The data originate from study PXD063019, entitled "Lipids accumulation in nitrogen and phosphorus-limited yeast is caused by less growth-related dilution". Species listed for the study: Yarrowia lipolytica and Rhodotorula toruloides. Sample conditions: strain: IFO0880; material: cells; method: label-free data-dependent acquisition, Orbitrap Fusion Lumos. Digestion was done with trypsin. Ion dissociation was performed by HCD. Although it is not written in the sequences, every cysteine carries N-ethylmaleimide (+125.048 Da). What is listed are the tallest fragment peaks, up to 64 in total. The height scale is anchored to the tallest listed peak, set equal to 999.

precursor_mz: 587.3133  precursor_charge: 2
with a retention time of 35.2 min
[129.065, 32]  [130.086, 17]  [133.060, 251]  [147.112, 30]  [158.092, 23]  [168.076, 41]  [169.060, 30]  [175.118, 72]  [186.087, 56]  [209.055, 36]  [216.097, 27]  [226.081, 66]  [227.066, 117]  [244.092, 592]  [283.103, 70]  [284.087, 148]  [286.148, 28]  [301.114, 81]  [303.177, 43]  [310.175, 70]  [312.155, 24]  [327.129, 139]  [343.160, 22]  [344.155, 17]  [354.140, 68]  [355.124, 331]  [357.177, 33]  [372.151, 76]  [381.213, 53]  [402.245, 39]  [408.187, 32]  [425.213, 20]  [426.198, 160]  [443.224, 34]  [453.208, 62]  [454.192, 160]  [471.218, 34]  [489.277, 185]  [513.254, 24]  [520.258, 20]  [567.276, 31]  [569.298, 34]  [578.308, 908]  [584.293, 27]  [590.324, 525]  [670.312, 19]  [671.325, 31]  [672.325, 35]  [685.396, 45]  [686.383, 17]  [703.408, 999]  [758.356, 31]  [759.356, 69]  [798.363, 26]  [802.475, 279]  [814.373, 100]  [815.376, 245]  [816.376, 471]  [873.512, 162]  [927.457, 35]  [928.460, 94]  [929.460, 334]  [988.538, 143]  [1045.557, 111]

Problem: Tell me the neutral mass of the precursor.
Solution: The neutral mass is 1172.612 Da, from (m/z − 1.00728) × 2.

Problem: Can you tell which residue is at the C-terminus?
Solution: Arginine, written R.

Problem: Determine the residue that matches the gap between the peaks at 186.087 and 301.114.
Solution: A gap of 115.027 fits aspartate (D), residue mass 115.027.

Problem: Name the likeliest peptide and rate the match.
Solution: QGDAVLTSVQR
Conf.: high

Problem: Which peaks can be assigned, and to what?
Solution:
158.092: a(2)
168.076: b(2)-H2O
169.060: b(2)-NH3
175.118: y(1)
186.087: b(2)
283.103: b(3)-H2O
284.087: b(3)-NH3
286.148: y(2)-NH3
301.114: b(3)
303.177: y(2)
343.160: internal GDAV
344.155: a(4)
354.140: b(4)-H2O
355.124: b(4)-NH3
372.151: b(4)
402.245: y(3)
443.224: a(5)
453.208: b(5)-H2O
454.192: b(5)-NH3
471.218: b(5)
489.277: y(4)
567.276: b(6)-NH3
578.308: precursor-H2O²⁺
590.324: y(5)
685.396: y(6)-H2O
686.383: y(6)-NH3
703.408: y(6)
802.475: y(7)
873.512: y(8)
988.538: y(9)
1045.557: y(10)
Likely interfering peptide: DQIGSSAMAYK (2+, m/z 585.78): y(1) 147.112, b(2) 244.092, y(2) 310.175, b(3) 357.177, y(3) 381.213, y(8) 814.373, y(9) 927.457